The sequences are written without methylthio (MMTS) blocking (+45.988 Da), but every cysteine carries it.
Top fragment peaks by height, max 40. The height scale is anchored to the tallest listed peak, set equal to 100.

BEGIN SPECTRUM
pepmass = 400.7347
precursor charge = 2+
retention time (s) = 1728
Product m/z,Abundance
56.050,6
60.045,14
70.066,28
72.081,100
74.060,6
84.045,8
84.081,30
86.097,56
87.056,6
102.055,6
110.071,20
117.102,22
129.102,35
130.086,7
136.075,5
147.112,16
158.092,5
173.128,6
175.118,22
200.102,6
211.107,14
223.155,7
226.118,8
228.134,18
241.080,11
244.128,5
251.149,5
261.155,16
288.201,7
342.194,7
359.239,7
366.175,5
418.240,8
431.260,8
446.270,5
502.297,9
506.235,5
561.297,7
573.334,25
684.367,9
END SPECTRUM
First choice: VQAAGLNK
Estimated confidence: almost certain
Lower-ranked matches: none in contention
PTMs: none | Matched intensity: 62% | Cleavages seen: 5 of 7 | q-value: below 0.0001 | From protein: Mitochondrial RNA-splicing protein MRS4 (MRS4, P23500) | Location: 51-58 | Taxon: Saccharomyces cerevisiae | Precursor neutral mass: 799.455 Da | Residues the ladder does not order: V1-Q2, G5-L6
Peak annotations: 72.081: imm(V) | 86.097: imm(L/I) | 129.102: y1-H2O | 84.081: imm(K-NH3) | 573.334: y6 | 228.134: b2 | 147.112: y1 | 261.155: y2 | 211.107: b2-NH3 | 502.297: y5 | 684.367: y7-NH3 | 431.260: y4 | 84.045: imm(Q-NH3) | 130.086: y1-NH3 | 87.056: imm(N) | 200.102: internal QA | 244.128: y2-NH3

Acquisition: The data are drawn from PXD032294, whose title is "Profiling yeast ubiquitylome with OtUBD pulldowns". The sample is from Saccharomyces cerevisiae. Sample details: material: whole cell lysate, affinity pulldown eluate; medium: YPD; time: mid-exponential phase. For digestion, trypsin was used. Note that the instrument was Q Exactive.